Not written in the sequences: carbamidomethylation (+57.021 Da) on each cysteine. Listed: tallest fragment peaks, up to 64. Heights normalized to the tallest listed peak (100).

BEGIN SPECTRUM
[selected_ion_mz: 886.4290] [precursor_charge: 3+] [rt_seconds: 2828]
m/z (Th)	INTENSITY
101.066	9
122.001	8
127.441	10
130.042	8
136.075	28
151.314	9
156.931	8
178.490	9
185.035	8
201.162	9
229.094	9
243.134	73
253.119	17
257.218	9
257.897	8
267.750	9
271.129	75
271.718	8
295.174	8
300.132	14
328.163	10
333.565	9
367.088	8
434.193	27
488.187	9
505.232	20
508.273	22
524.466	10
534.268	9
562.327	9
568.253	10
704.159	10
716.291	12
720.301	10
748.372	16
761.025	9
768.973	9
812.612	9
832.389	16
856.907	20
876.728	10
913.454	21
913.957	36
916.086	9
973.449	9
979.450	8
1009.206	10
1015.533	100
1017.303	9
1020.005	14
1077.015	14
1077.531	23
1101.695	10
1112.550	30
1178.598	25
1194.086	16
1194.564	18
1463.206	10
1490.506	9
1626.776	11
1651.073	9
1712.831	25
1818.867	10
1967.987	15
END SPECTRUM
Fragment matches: 748.372 is y6; 1015.533 is y9 +PGI; 508.273 is y9^2; 1178.598 is y10 +Y; 1712.831 is y16; 856.907 is y16^2; 913.454 is y17^2 +L; 1020.005 is y19^2 +NV; 1077.015 is y20^2 +N; 1112.550 is y21^2 +A; 1194.086 is y22^2 +Y; 271.129 is b2 +(+42.01)-DL; 434.193 is b3 +Y; 505.232 is b4 +A; 832.389 is b7 +NNV; 253.119 is b2-H2O; 716.291 is b6-NH3; 243.134 is a2; 229.094 is int NN; 300.132 is int ANN; 328.163 is int NNV; 136.075 is imm(Y); 913.957 is y17^2 M+1
Proposed sequence: (+42.01)-DLYANNVLSGGTTMYPGIADRMQK
Match confidence: good
Chemical formula: C114H181N31O38S2; Calculated monoisotopic mass: 2656.2625 Da; Precursor error: +1.0 ppm; Intensity explained: 62%; Cleavages seen: 9 of 23; Measured neutral mass: 2656.265 Da; Residues the ladder does not order: D1-L2, N6-V7, S9-M14, P16-I18, A19-K24

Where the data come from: The sample originates from Homo sapiens. Digestion was done with trypsin. Fragmentation = HCD.